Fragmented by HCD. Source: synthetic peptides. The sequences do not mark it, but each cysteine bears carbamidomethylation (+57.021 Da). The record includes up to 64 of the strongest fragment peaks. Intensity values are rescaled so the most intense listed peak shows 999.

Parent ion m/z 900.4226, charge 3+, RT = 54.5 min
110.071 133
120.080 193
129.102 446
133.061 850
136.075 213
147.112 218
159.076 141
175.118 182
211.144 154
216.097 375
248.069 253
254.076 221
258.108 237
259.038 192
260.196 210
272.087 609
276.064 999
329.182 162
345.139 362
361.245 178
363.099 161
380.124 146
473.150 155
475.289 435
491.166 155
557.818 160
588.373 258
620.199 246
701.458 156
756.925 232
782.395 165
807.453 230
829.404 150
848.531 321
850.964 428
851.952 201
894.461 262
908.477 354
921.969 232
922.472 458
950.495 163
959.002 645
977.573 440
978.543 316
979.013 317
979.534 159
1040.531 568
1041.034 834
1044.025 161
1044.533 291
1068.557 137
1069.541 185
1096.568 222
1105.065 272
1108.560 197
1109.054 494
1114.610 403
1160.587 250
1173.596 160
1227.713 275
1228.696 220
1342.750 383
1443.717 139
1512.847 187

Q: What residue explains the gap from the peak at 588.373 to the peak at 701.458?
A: Gap 113.085: leucine or isoleucine (L/I), residue mass 113.084.

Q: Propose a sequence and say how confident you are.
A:
* DCSQEYTDSTGIDLHEFLINTLK - 99%

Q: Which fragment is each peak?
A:
147.112,y1
260.196,y2
361.245,y3
475.289,y4
588.373,y5
701.458,y6
848.531,y7
977.573,y8
1114.610,y9
557.818,y9^2
1227.713,y10
1342.750,y11
1512.847,y13
756.925,y13^2
807.453,y14^2
850.964,y15^2
908.477,y16^2
959.002,y17^2
1040.531,y18^2
1105.065,y19^2
276.064,b2
363.099,b3
620.199,b5
129.102,y1-H2O
950.495,y17-NH3^2
1160.587,y20-NH3^2
473.150,b4-H2O
248.069,a2
159.076,internal TG
216.097,internal SQ
258.108,internal QE
329.182,internal INT
345.139,internal SQE
110.071,imm H
120.080,imm F
136.075,imm Y
1041.034,y18^2 13C